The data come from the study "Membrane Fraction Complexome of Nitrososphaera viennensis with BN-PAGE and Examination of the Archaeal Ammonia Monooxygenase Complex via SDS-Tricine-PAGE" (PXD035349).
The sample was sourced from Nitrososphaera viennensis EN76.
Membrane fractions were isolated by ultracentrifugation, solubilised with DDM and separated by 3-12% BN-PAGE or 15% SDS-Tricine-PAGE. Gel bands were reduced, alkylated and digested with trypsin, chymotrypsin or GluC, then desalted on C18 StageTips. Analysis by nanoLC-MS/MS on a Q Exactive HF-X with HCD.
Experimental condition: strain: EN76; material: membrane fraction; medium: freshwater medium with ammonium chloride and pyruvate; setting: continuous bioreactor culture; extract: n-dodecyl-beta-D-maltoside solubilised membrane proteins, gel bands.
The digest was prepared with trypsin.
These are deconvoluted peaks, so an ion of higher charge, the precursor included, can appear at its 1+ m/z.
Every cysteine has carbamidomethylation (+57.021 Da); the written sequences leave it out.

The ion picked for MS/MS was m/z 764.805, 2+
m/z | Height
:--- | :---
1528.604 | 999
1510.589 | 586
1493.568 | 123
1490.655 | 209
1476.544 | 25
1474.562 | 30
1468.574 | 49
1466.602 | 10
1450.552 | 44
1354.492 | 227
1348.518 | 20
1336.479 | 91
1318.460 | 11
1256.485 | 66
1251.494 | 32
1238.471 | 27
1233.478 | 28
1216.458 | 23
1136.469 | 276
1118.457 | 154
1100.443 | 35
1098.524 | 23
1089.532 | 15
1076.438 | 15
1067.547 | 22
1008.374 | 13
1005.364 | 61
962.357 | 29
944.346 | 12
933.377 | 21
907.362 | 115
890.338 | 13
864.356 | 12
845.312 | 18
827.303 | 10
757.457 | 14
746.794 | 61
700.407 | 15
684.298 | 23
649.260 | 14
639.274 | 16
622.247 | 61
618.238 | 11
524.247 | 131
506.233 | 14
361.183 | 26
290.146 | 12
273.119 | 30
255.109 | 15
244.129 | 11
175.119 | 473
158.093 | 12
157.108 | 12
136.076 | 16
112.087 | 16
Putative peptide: none found